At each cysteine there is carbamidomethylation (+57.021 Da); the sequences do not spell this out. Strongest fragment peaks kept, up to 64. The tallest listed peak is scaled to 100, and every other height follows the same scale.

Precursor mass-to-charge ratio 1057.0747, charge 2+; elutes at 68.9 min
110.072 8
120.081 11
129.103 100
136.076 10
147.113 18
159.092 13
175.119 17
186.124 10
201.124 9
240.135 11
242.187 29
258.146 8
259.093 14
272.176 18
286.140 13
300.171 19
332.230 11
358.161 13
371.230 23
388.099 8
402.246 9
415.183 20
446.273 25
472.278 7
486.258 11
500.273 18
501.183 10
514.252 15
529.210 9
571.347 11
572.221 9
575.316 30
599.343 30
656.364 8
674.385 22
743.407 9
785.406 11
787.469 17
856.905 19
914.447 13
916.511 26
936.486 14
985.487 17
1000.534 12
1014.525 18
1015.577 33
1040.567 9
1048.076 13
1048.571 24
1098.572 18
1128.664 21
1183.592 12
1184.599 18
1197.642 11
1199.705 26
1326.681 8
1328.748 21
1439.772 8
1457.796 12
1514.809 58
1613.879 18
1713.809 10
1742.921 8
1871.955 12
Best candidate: LKEEVGEEAIVELVENGKK
Match probability: 0.99
Modified residues: none; Molecular formula: C92H157N23O33; Mass error: +1.6 ppm; Explained intensity: 76%; Backbone bonds with an ion: 17 of 18; Protein match: Myosin-9 (MYH9, P35579); Observed mass: 2112.135 Da; Residues the ladder does not order: G17-K18
Fragment matches:
  129.103 y1-H2O
  147.113 y1
  186.124 internal-GK
  240.135 internal-KE-H2O
  242.187 b2
  258.146 internal-KE
  259.093 internal-EE
  286.140 internal-EVG
  332.230 y3
  358.161 internal-EEV
  371.230 b3
  415.183 internal-EEVG
  446.273 y4
  472.278 a4
  486.258 internal-KEEV
  500.273 b4
  571.347 a5
  575.316 y5
  599.343 b5
  656.364 b6
  674.385 y6
  785.406 b7
  787.469 y7
  914.447 b8
  916.511 y8
  936.486 y17(2+)
  985.487 b9
  1000.534 y18(2+)
  1015.577 y9
  1048.076 parent-H2O(2+)
  1048.571 parent-NH3(2+)
  1098.572 b10
  1128.664 y10
  1197.642 b11
  1199.705 y11
  1326.681 b12
  1328.748 y12
  1439.772 b13
  1457.796 y13
  1514.809 y14
  1613.879 y15
  1742.921 y16
  1871.955 y17

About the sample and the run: Species sampled: Homo sapiens. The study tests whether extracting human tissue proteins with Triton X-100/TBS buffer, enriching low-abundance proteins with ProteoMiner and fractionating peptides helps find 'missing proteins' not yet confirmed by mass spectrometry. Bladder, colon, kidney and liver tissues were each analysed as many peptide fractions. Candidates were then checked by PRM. The sample: material: kidney tissue; method: LC-MS/MS, Q Exactive HF. The experiment used HCD for fragmentation.